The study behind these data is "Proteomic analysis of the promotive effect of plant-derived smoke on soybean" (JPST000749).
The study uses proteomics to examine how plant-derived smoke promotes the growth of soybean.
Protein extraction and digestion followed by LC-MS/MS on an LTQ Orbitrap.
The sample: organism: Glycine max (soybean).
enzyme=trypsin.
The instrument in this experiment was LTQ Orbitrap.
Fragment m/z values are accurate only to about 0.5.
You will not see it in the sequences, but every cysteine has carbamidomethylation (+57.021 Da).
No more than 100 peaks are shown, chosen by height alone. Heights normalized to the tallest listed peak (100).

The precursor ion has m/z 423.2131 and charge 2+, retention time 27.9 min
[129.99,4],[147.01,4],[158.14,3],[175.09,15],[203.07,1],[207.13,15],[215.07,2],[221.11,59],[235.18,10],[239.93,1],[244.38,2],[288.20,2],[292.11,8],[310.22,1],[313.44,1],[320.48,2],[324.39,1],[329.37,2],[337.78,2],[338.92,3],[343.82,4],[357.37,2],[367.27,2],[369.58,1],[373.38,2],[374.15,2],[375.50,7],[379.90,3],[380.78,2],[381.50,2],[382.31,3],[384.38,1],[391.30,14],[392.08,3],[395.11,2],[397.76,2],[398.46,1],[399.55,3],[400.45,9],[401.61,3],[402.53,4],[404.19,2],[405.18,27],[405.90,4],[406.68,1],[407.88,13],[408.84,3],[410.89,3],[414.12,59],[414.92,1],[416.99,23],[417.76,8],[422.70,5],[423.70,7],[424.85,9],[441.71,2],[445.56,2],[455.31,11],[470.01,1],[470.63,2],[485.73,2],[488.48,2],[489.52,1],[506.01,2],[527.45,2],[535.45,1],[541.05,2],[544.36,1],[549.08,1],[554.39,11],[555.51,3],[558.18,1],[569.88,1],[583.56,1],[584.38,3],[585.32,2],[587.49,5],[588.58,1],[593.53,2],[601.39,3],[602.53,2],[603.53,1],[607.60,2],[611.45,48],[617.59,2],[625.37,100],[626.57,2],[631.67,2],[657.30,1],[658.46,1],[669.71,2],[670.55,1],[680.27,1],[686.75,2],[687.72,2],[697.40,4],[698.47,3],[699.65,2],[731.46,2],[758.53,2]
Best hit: SFGYFPK [probable]
Modified residues: none
Precursor error: -0.3 ppm
Neutral mass: 844.412 Da
Cleavage: one end was not made by the enzyme
Order not fixed by the main ion series: S1-F2, P6-K7
Ion assignments: a2 207.13, b2 235.18, y2 244.38, b3 292.11, y3 391.30, p-18^2 414.12, b4 455.31, y4 554.39, y4 M+1 555.51, b5-18 584.38, y5 611.45